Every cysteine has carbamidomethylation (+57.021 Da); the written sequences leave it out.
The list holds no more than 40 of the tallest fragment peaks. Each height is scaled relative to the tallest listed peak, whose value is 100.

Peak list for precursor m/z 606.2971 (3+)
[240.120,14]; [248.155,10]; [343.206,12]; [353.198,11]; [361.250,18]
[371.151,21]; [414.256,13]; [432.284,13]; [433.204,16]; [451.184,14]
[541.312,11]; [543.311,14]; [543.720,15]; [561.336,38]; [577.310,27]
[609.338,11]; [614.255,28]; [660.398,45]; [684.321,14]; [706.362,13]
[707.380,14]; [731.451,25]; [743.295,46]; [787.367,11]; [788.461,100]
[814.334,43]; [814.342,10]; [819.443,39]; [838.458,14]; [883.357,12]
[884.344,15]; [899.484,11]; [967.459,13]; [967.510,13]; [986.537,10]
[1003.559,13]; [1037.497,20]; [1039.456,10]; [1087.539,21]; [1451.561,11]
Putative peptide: NPSGEEEASQGAVEALTK (0.90)
Modifications: none
Elemental formula: C74H121N21O32
Mass error: +11.4 ppm
Share of listed intensity explained: 47%
Bond coverage: 8 of 17
Measured neutral mass: 1815.869 Da
Matched peaks: 361.25 (y3), 432.28 (y4), 561.34 (y5), 660.40 (y6), 788.46 (y8), 1003.56 (y10), 614.26 (b6), 743.30 (b7), 814.33 (b8), 986.54 (y10-17), 883.36 (b9-18), 884.34 (b9-17)

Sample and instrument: The sample was prepared from Xenopus laevis. Conditions of this sample: material: chromatin immunoprecipitate from sperm nuclei replicated in egg extract; extract: formaldehyde cross-linked chromatin immunoprecipitation, in-gel tryptic digest. The peptides come from proteins digested with trypsin. The instrument was TripleTOF 4600.